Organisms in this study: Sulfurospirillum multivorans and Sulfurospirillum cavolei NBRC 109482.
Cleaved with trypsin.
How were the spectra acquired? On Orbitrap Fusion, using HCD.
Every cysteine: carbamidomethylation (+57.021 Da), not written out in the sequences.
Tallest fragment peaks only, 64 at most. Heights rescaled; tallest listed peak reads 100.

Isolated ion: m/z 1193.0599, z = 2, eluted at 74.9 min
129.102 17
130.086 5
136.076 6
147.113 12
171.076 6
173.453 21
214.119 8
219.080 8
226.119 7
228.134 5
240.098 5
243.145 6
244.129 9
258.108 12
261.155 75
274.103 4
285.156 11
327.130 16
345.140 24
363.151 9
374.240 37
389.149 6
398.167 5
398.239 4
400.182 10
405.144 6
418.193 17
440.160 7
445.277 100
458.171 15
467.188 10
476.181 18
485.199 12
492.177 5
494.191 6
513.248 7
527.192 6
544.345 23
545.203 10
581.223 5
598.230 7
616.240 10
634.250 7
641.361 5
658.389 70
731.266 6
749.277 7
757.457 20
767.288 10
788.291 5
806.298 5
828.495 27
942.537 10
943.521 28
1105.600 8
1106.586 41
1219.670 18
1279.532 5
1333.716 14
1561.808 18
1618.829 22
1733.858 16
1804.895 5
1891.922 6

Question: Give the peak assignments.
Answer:
129.102	y1-H2O
130.086	y1-NH3
136.076	Imm-Y
147.113	y1
214.119	VN internal
219.080	SM internal
228.134	NL internal
243.145	y2-H2O
244.129	y2-NH3
258.108	b3-H2O
261.155	y2
274.103	SAD internal
285.156	AVN internal
345.140	b4-H2O
363.151	b4
374.240	y3
398.239	NVAI internal
400.182	N(deam)AVN internal
405.144	MSAD internal
445.277	y4
476.181	b5-H2O
494.191	b5
544.345	y5
581.223	b6
634.250	b7-H2O
641.361	y6-NH3
658.389	y6
749.277	b8-H2O
757.457	y7
767.288	b8
806.298	b9-H2O
828.495	y8
943.521	y9
1106.586	y10
1219.670	y11
1279.532	b13
1333.716	y12
1561.808	y14
1618.829	y15
1733.858	y16
1804.895	y17
1891.922	y18

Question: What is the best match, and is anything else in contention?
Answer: SSTSMSADGPMNLYN(deam)AVNVAINK - 0.98

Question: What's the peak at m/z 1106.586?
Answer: mz=1106.586; ion=y10; description=the last 10 residues (YNAVNVAINK), charge 1+

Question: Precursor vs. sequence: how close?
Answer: Against the calculated m/z of 1193.0567, the error is +2.7 ppm.